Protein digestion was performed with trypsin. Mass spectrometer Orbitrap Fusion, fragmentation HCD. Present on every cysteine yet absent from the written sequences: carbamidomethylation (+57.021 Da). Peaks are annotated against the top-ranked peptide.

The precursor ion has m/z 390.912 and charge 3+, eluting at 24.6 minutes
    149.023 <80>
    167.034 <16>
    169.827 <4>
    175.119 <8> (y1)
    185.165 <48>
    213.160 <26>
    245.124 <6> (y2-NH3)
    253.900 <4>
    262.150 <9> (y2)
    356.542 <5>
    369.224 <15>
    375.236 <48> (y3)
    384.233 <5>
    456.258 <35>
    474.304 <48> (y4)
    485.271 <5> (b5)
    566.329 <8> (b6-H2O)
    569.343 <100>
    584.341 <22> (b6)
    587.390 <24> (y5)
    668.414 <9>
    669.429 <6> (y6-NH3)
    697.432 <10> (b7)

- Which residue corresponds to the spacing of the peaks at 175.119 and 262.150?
  The difference is 87.031, which corresponds to serine (S), residue mass 87.032.

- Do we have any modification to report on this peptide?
  No, none to report.

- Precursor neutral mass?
  (m/z − 1.00728) × 3 = 1169.714 Da.

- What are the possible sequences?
  TKGPTVLVLSR
ID confidence: very high, 99%

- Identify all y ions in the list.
  y1, y2, y3, y4 and y5.

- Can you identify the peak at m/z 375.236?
  Ion y3 is the peak at m/z 375.236: the last 3 residues (LSR), charge 1+.

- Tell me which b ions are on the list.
  b5, b6 and b7.